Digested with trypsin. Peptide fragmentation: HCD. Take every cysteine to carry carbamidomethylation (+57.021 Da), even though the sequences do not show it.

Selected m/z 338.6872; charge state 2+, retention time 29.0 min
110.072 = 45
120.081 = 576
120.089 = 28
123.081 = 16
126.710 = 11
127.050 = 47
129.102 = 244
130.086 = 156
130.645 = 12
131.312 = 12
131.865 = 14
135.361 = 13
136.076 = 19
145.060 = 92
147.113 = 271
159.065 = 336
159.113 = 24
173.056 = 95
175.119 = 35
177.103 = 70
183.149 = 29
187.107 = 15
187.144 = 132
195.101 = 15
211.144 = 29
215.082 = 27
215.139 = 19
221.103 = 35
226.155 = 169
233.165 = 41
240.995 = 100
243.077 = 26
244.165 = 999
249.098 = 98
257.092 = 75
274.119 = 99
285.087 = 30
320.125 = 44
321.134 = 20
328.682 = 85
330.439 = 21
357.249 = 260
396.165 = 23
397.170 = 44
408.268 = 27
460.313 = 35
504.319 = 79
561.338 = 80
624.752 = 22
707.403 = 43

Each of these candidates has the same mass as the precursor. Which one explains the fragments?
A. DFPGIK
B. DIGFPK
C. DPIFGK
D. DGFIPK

DGFIPK, candidate D. Matched fragment ions of the b and y series: 2 for A, 3 for B, 2 for C and 7 for D.

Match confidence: confident
Ions assigned: imm(F) 120.08; y1-H2O 129.10; y1-NH3 130.09; a2 145.06; y1 147.11; b2 173.06; int IP-CO 183.15; int IP 211.14; y2-H2O 226.16; y2 244.17; b3 320.13; y3 357.25; y4 504.32; y5 561.34